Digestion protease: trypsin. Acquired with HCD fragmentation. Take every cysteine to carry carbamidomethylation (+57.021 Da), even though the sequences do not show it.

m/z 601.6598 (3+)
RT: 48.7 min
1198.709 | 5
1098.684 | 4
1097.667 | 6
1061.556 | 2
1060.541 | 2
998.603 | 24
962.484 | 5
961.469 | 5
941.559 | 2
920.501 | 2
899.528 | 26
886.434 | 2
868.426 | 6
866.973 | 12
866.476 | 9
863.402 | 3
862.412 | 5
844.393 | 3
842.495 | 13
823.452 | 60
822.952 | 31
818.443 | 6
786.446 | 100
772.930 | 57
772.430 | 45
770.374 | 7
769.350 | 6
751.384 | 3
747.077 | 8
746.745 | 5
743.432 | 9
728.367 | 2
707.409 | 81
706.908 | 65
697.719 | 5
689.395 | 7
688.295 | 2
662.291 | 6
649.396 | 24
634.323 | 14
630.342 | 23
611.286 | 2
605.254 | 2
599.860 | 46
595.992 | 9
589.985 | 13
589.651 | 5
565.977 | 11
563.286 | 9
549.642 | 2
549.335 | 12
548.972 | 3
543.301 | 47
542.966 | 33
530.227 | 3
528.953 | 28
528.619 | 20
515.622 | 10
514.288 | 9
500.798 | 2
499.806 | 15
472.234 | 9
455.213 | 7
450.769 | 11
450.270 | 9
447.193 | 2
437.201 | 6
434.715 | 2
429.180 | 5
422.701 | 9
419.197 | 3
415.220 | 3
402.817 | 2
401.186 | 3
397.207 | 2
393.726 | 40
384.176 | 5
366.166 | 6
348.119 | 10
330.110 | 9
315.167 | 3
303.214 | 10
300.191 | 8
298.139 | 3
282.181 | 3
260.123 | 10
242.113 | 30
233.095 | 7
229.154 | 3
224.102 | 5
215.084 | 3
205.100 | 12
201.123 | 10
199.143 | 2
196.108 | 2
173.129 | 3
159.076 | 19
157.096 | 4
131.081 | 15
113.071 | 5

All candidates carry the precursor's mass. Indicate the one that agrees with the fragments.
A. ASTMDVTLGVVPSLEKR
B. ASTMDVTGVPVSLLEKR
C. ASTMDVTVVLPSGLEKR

C, which is ASTMDVTVVLPSGLEKR.

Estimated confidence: 99%
Peak assignments: 786.45 is y(7) | 707.41 is y(13)++ isotope | 706.91 is y(13)++ | 823.45 is y(15)++ isotope | 772.93 is y(14)++ isotope | 599.86 is y(11)++ | 772.43 is y(14)++ | 393.73 is y(7)++ | 822.95 is y(15)++ | 242.11 is b(3)-H2O | 899.53 is y(8) | 649.40 is y(12)++ | 998.60 is y(9) | 159.08 is b(2) | 131.08 is a(2) | 499.81 is y(9)++ | 866.97 is y(16)++ isotope | 205.10 is int TM-CO | 549.34 is y(10)++ | 303.21 is y(2) | 348.12 is int TMD | 201.12 is int VT | 260.12 is b(3) | 450.27 is y(8)++ | 595.99 is parent-NH3+++ | 866.48 is y(16)++ | 330.11 is int TMD-H2O | 300.19 is int VTV | 233.10 is int TM | 689.40 is y(6) | 1097.67 is y(10) | 1198.71 is y(11) | 215.08 is int TM-H2O | 548.97 is y(15)+++ | 173.13 is int VT-CO | 415.22 is int DVTV | 282.18 is int VTV-H2O | 447.19 is int TMDV | 199.14 is int VV | 886.43 is b(9)-H2O | 688.30 is b(7)-H2O | 605.25 is b(6)